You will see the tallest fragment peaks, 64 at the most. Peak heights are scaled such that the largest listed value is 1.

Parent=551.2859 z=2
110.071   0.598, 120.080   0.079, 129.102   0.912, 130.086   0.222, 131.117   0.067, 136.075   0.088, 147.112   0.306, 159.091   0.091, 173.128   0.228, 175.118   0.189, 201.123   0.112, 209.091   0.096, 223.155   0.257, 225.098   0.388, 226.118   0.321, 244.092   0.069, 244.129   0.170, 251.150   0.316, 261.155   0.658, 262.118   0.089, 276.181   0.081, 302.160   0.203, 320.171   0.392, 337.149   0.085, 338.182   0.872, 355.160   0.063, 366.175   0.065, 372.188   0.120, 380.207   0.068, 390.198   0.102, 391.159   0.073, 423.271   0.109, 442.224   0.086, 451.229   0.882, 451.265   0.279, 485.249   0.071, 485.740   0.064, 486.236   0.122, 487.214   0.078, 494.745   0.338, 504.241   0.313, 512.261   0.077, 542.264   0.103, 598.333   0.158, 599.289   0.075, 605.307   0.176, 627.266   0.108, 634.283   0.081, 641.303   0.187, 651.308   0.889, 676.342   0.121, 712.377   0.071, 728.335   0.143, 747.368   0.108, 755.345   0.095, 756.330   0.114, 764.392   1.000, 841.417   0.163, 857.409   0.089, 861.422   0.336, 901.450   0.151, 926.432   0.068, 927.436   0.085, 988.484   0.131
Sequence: LSHLFNENK (prob. 99%)
Molecular formula: C49H76N14O15
Matched intensity: 77%
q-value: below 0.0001
Organism: Flavobacterium johnsoniae
Stretches of unproven order: none
Marked peaks:
110.071   0.598 imm. H, 120.080   0.079 imm. F, 129.102   0.912 y1-H2O, 130.086   0.222 y1-NH3, 131.117   0.067 ?, 136.075   0.088 ?, 147.112   0.306 y1, 159.091   0.091 ?, 173.128   0.228 a2, 175.118   0.189 ?, 201.123   0.112 b2, 209.091   0.096 ?, 223.155   0.257 internal-HL-CO, 225.098   0.388 internal-SH, 226.118   0.321 ?, 244.092   0.069 internal-NE, 244.129   0.170 y2-NH3, 251.150   0.316 internal-HL, 261.155   0.658 y2, 262.118   0.089 internal-FN, 276.181   0.081 ?, 302.160   0.203 ?, 320.171   0.392 b3-H2O, 337.149   0.085 ?, 338.182   0.872 b3, 355.160   0.063 ?, 366.175   0.065 ?, 372.188   0.120 y3-H2O, 380.207   0.068 ?, 390.198   0.102 y3, 391.159   0.073 internal-FNE, 423.271   0.109 a4, 442.224   0.086 y7-H2O++, 451.229   0.882 y7++, 451.265   0.279 b4, 485.249   0.071 internal-SHLF, 485.740   0.064 y8-H2O++, 486.236   0.122 ?, 487.214   0.078 y4-NH3, 494.745   0.338 y8++, 504.241   0.313 y4, 512.261   0.077 internal-HLFN, 542.264   0.103 ?, 598.333   0.158 b5, 599.289   0.075 ?, 605.307   0.176 ?, 627.266   0.108 ?, 634.283   0.081 y5-NH3, 641.303   0.187 ?, 651.308   0.889 y5, 676.342   0.121 ?, 712.377   0.071 b6, 728.335   0.143 ?, 747.368   0.108 y6-NH3, 755.345   0.095 ?, 756.330   0.114 ?, 764.392   1.000 y6, 841.417   0.163 b7, 857.409   0.089 ?, 861.422   0.336 ?, 901.450   0.151 y7, 926.432   0.068 ?, 927.436   0.085 ?, 988.484   0.131 y8

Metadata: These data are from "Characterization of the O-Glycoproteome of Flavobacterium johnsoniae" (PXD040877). Derived from Flavobacterium johnsoniae UW101. Sample conditions: strain: UW101; extract: SDS-PAGE gel bands, trypsin digest. Proteolysis was carried out with trypsin. Instrument used: Orbitrap Fusion Lumos.